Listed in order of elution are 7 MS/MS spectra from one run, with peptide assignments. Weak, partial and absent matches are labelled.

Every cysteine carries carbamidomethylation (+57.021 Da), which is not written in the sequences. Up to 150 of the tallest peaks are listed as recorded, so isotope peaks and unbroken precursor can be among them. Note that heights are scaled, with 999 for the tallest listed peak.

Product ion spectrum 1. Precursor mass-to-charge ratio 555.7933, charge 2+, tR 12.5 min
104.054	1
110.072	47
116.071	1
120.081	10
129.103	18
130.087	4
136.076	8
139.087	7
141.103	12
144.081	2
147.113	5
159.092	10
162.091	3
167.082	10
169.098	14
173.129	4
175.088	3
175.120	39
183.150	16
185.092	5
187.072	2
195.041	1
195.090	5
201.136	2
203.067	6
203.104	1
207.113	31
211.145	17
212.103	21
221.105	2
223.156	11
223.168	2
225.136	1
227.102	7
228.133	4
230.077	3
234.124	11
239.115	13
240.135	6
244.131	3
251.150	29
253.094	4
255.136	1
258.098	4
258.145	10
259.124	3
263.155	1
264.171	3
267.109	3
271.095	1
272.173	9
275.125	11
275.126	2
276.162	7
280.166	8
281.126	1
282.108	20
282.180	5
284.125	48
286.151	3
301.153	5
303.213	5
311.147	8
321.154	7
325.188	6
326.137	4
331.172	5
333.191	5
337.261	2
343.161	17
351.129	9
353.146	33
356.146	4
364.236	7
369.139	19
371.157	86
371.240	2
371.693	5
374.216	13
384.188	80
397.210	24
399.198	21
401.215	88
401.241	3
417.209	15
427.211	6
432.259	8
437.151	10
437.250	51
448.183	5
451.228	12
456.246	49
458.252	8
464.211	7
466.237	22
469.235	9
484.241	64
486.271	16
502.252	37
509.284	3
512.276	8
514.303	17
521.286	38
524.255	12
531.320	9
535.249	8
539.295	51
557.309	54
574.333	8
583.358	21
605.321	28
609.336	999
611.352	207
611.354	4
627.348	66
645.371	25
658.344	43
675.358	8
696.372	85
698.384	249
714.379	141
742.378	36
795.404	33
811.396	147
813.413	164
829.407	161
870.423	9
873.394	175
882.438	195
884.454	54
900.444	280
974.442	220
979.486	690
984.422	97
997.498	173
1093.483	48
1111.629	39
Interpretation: LPADSP(+15.99)IPER (fair)
Assignments:
mz,ion
175.120,y1
401.215,y3
514.303,y4
627.348,y5
714.379,y6
829.407,y7
900.444,y8
997.498,y9
211.145,b2
282.180,b3
397.210,b4
484.241,b5
286.151,y2-H2O
384.188,y3-NH3
609.336,y5-H2O
696.372,y6-H2O
811.396,y7-H2O
882.438,y8-H2O
979.486,y9-H2O
264.171,b3-H2O
183.150,a2
456.246,a5
141.103,internal-PA-CO
169.098,internal-PA
187.072,internal-AD
203.067,internal-DS
227.102,internal-PE
284.125,internal-PAD
371.157,internal-PADS

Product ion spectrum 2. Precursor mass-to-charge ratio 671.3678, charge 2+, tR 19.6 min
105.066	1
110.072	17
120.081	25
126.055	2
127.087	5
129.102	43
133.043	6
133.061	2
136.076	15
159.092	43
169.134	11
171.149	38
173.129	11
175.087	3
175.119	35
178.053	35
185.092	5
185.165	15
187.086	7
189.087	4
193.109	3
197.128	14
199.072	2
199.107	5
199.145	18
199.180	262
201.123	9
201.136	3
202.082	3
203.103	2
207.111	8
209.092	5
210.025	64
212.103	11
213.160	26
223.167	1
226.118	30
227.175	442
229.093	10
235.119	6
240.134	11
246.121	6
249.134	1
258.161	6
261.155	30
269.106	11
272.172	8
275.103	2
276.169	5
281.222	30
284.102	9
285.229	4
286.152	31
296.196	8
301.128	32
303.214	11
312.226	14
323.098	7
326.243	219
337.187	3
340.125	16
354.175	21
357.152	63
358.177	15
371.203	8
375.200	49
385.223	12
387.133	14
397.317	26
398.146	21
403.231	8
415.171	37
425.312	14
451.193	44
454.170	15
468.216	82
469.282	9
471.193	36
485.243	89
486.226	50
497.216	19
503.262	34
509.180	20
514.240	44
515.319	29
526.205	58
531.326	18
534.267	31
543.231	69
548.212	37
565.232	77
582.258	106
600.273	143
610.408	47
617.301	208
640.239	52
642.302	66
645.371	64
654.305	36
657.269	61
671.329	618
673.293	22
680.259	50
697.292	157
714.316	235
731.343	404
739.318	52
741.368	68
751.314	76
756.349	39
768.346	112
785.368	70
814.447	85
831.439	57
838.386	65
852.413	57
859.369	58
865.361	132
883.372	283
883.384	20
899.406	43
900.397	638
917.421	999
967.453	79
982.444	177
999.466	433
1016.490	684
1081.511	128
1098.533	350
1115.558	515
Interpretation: LLVVWNNQNKN (firm)
PTMs: none
Error: +0.7 ppm
Backbone bonds with an ion: 9 of 10
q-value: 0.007
Residues whose order the peaks leave open: none
Assignments:
mz,ion
133.061,y1
261.155,y2
375.200,y3
503.262,y4
617.301,y5
731.343,y6
917.421,y7
1016.490,y8
1115.558,y9
227.175,b2
326.243,b3
425.312,b4
485.243,y4-H2O
486.226,y4-NH3
600.273,y5-NH3
714.316,y6-NH3
900.397,y7-NH3
999.466,y8-NH3
1098.533,y9-NH3
199.180,a2
397.317,a4
171.149,internal-VV-CO
185.165,internal-LV-CO
199.145,internal-VV
213.160,internal-LV
229.093,internal-NN
258.161,internal-VW-CO
286.152,internal-VW
301.128,internal-WN
312.226,internal-LVV
357.152,internal-NNQ
371.203,internal-QNK
385.223,internal-VVW
415.171,internal-WNN
471.193,internal-NNQN
514.240,internal-VWNN
543.231,internal-WNNQ
159.092,W immonium

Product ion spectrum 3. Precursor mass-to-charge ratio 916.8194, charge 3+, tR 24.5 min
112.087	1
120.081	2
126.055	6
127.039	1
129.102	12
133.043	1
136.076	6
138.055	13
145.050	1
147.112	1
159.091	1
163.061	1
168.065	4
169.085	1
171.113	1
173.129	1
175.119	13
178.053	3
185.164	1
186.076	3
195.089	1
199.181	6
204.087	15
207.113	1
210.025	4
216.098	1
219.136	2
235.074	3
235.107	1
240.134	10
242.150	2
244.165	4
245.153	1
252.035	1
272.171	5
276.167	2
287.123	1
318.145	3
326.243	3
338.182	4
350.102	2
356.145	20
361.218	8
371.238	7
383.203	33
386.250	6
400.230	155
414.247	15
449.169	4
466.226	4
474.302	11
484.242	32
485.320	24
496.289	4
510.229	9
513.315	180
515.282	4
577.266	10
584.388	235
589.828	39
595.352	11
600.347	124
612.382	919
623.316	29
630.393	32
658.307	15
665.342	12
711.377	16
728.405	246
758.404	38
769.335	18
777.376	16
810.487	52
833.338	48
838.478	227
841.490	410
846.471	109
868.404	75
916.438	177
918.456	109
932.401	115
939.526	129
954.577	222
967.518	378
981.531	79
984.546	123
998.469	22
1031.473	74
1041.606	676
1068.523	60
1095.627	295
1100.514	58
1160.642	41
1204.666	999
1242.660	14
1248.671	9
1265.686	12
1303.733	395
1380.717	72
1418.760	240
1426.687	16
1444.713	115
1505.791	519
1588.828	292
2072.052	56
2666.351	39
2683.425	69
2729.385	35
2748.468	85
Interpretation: RASVVVPEEKM(+15.99)SDVYSILQSIPQR at M+1 (firm)
PTMs: oxidation on M11
Backbone bonds with an ion: 17 of 23
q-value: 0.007
Residues whose order the peaks leave open: R1-V4, P7-E8, S20-I21, P22-Q23
Assignments:
mz,ion
175.119,y1
400.230,y3
600.347,y5
728.405,y6
841.490,y7
954.577,y8
1041.606,y9
1204.666,y10
1303.733,y11
1418.760,y12
1505.791,y13
1068.523,y18^2
414.247,b4
513.315,b5
612.382,b6
838.478,b8
967.518,b9
1095.627,b10
1242.660,b11
665.342,b12^2
1444.713,b13
383.203,y3-NH3
711.377,y6-NH3
1588.828,y14-CH4SO
496.289,b5-NH3
595.352,b6-NH3
1265.686,b12-CH4SO
1380.717,b13-CH4SO
1426.687,b13-H2O
386.250,a4
485.320,a5
584.388,a6
810.487,a8
939.526,a9
216.098,internal-QS
235.074,internal-M(+15.99)S
242.150,internal-LQ
350.102,internal-M(+15.99)SD
356.145,internal-PEE
449.169,internal-M(+15.99)SDV
484.242,internal-PEEK
112.087,R-NH3 immonium
136.076,Y immonium

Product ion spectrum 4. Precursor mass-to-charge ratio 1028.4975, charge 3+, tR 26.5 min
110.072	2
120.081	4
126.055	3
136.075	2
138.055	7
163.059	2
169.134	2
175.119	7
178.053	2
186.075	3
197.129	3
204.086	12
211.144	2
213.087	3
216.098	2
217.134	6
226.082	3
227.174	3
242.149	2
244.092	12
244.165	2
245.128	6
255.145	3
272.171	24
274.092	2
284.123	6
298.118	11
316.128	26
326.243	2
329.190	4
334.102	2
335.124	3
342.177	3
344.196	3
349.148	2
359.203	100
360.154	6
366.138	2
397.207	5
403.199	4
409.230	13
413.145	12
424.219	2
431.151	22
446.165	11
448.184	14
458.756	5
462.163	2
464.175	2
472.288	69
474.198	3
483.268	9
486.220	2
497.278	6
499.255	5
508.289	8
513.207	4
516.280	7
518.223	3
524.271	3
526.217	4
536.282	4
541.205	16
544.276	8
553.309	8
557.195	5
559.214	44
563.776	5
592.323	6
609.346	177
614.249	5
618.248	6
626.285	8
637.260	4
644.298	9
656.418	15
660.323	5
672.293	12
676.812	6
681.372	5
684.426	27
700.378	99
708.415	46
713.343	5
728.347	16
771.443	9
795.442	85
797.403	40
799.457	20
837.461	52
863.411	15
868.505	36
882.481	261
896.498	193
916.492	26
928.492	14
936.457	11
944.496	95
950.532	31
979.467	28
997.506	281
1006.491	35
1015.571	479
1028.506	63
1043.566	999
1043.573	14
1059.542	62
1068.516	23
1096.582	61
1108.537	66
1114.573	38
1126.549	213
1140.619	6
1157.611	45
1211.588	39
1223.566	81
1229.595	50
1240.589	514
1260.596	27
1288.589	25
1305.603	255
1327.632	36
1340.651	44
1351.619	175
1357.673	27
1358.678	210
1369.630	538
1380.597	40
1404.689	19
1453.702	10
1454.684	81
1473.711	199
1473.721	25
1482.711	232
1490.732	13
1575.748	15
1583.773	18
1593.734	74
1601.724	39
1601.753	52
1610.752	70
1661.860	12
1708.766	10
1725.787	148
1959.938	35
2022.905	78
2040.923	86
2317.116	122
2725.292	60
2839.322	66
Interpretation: FPDALRPFVPW(+31.99)DQLENEDSSVHISPR (good)
PTMs: dioxidation on W11
Error: -2.5 ppm
Backbone bonds with an ion: 22 of 25
Residues whose order the peaks leave open: F1-P2, A4-L5, P7-F8
Assignments:
mz,ion
175.119,y1
272.171,y2
359.203,y3
472.288,y4
609.346,y5
708.415,y6
795.442,y7
882.481,y8
997.506,y9
499.255,y9^2
1126.549,y10
563.776,y10^2
1240.589,y11
1369.630,y12
1482.711,y13
1610.752,y14
1725.787,y15
863.411,y15^2
2040.923,y17
2839.322,y24
245.128,b2
360.154,b3
544.276,b5
700.378,b6
944.496,b8
1043.566,b9
1140.619,b10
1358.678,b11
1473.721,b12
1601.753,b13
979.467,b16^2
2725.292,b23
255.145,y2-NH3
342.177,y3-NH3
592.323,y5-NH3
1108.537,y10-H2O
1223.566,y11-NH3
1351.619,y12-H2O
676.812,y12-NH3^2
1593.734,y14-NH3
1708.766,y15-NH3
2022.905,y17-H2O
728.347,b12-H2O^2
1583.773,b13-H2O
217.134,a2
516.280,a5
1015.571,a9
169.134,internal-VP-CO
197.129,internal-VP
213.087,internal-PD
216.098,internal-DQ-CO
242.149,internal-QL
244.092,internal-DQ
284.123,internal-PDA
316.128,internal-PW(+31.99)
334.102,internal-W(+31.99)D
344.196,internal-PFV
397.207,internal-PDAL
462.163,internal-W(+31.99)DQ
486.220,internal-DQLE
553.309,internal-PDALR
559.214,internal-PW(+31.99)DQ
672.293,internal-PW(+31.99)DQL
110.072,H immonium
120.081,F immonium

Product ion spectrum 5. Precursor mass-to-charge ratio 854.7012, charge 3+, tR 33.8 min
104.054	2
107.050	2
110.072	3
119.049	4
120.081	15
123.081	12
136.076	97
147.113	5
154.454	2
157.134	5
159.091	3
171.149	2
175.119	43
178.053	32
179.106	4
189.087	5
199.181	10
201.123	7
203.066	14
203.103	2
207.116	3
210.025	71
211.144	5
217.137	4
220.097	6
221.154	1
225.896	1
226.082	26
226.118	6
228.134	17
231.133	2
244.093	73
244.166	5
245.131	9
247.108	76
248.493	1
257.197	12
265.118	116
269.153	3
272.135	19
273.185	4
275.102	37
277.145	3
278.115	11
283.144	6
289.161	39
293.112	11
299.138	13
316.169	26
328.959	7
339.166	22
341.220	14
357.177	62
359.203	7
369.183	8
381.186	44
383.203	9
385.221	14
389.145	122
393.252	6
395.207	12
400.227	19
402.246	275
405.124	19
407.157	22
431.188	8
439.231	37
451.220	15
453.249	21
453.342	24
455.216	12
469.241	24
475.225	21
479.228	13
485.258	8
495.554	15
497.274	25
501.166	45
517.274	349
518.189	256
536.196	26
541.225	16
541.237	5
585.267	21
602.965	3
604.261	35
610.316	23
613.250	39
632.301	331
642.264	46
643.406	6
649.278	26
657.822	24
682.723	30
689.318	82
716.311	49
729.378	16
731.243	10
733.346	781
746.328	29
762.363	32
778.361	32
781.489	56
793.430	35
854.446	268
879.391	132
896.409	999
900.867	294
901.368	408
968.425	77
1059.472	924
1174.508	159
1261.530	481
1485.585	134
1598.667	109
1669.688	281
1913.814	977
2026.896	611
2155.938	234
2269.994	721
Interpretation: EYNELLMAISDSDYYTDDINR, carrying a sodium ion in place of a proton (+21.982 Da) at an undetermined site (good)
Assignments:
mz,ion
175.119,y1
289.161,y2
402.246,y3
517.274,y4
632.301,y5
733.346,y6
896.409,y7
1059.472,y8
1174.508,y9
1261.530,y10
1485.585,y12
1598.667,y13
1669.688,y14
900.867,y15^2
1913.814,y16
2026.896,y17
2155.938,y18
2269.994,y19
293.112,b2
407.157,b3
536.196,b4
649.278,b5
762.363,b6
272.135,y2-NH3
385.221,y3-NH3
716.311,y6-NH3
879.391,y7-NH3
275.102,b2-H2O
389.145,b3-H2O
518.189,b4-H2O
265.118,a2
201.123,internal-IS
203.066,internal-SD
217.137,internal-LM-CO
226.082,internal-NE-H2O
228.134,internal-IN
244.093,internal-NE
245.131,internal-LM
278.115,internal-YN
316.169,internal-LMA
339.166,internal-NEL-H2O
357.177,internal-NEL
104.054,M immonium
136.076,Y immonium
901.368,y15^2+i

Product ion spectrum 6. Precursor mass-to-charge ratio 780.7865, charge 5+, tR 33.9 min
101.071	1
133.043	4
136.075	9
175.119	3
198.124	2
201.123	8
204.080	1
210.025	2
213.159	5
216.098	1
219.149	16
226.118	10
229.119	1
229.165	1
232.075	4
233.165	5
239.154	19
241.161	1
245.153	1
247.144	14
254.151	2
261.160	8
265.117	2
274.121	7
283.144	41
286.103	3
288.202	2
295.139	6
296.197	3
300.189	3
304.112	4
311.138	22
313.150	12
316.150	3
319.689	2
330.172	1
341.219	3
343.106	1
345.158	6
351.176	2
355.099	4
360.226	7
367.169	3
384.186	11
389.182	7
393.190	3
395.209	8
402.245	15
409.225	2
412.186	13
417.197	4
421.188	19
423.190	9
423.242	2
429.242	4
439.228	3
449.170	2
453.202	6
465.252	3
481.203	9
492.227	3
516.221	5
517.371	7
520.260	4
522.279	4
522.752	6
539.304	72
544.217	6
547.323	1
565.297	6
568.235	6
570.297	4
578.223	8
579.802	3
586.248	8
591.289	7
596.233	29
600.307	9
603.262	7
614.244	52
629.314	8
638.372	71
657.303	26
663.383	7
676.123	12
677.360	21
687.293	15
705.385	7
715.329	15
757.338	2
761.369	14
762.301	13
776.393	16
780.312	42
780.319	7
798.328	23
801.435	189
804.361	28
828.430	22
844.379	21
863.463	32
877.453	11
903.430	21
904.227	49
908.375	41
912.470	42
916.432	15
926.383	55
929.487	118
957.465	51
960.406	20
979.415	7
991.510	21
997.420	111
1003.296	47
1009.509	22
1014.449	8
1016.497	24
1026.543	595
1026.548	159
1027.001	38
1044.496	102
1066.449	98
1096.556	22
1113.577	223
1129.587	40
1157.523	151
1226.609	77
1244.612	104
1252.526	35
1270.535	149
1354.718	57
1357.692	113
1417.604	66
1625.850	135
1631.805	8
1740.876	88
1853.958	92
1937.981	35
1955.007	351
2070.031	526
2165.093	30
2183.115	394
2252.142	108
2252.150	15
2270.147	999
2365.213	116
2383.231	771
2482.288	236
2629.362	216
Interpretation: FYTSDPSQACLFVLSLDTLDRDQLSPQYVHNLR at M+1 (firm)
PTMs: only the fixed ones
Backbone bonds with an ion: 26 of 32
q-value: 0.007
Residues whose order the peaks leave open: F1-Y2, S4-D5, P6-S7, C10-L11, R21-D22, Q23-L24
Assignments:
mz,ion
175.119,y1
288.202,y2
402.245,y3
539.304,y4
638.372,y5
319.689,y5^2
801.435,y6
929.487,y7
465.252,y7^2
1026.548,y8
1113.577,y9
1354.718,y11
1625.850,y13
1740.876,y14
1853.958,y15
1955.007,y16
2070.031,y17
2183.115,y18
2270.147,y19
2383.231,y20
2482.288,y21
2629.362,y22
311.138,b2
412.186,b3
614.244,b5
798.328,b7
926.383,b8
997.420,b9
1270.535,b11
1417.604,b12
522.279,y4-NH3
912.470,y7-NH3
1009.509,y8-NH3
1096.556,y9-NH3
1937.981,y16-NH3
1027.001,y17-NH3^2
2165.093,y18-H2O
2252.142,y19-H2O
2365.213,y20-H2O
481.203,b4-H2O
596.233,b5-H2O
908.375,b8-H2O
979.415,b9-H2O
1252.526,b11-H2O
283.144,a2
384.186,a3
586.248,a5
198.124,internal-PQ-CO
201.123,internal-LS
204.080,internal-AC-CO
213.159,internal-VL
216.098,internal-SQ
219.149,internal-FV-CO
226.118,internal-PQ
229.119,internal-LD
232.075,internal-AC
233.165,internal-LF-CO
247.144,internal-FV
261.160,internal-LF
265.117,internal-YT
274.121,internal-CL
286.103,internal-TSD-H2O
295.139,internal-PSQ-H2O
300.189,internal-VLS
304.112,internal-TSD
313.150,internal-PSQ
316.150,internal-SLD
345.158,internal-ACL
351.176,internal-VHN
360.226,internal-LFV
389.182,internal-PQY
417.197,internal-SLDT
421.188,internal-CLF
492.227,internal-ACLF
520.260,internal-CLFV
544.217,internal-PSQAC
657.303,internal-PSQACL
101.071,Q immonium
133.043,C(cam) immonium
136.075,Y immonium

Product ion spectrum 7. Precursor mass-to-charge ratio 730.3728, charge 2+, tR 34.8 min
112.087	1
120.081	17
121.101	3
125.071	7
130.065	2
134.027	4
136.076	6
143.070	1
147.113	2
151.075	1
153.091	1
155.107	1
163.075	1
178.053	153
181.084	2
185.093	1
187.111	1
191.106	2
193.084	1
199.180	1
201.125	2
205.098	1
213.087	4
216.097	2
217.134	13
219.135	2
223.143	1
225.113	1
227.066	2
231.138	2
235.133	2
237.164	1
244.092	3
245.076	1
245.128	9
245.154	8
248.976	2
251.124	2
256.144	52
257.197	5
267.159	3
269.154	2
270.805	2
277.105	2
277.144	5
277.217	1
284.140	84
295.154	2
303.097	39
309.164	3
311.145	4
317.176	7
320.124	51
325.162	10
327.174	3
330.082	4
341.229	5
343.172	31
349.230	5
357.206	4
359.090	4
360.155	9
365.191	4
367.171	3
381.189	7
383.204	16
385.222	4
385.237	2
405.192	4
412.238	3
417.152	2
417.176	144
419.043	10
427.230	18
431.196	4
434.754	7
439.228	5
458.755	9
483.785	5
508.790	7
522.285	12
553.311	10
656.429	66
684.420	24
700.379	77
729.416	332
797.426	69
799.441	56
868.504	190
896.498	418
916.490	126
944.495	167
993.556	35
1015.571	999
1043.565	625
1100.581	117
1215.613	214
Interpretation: FPDALRPFVPWD (firm)
PTMs: none
Error: +1.0 ppm
Backbone bonds with an ion: 8 of 11
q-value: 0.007
Residues whose order the peaks leave open: F1-P2, L5-R6, W11-D12
Assignments:
mz,ion
320.124,y2
417.176,y3
1100.581,y9
1215.613,y10
245.128,b2
360.155,b3
431.196,b4
700.379,b6
797.426,b7
944.495,b8
1043.565,b9
522.285,b9^2
217.134,a2
1015.571,a9
341.229,internal-ALR
383.204,internal-VPW
553.311,internal-PDALR
112.087,R-NH3 immonium
120.081,F immonium

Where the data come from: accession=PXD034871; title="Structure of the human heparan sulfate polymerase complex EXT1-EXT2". The sample analysed here came from Homo sapiens. The digest was prepared with trypsin. MS instrument: Q Exactive.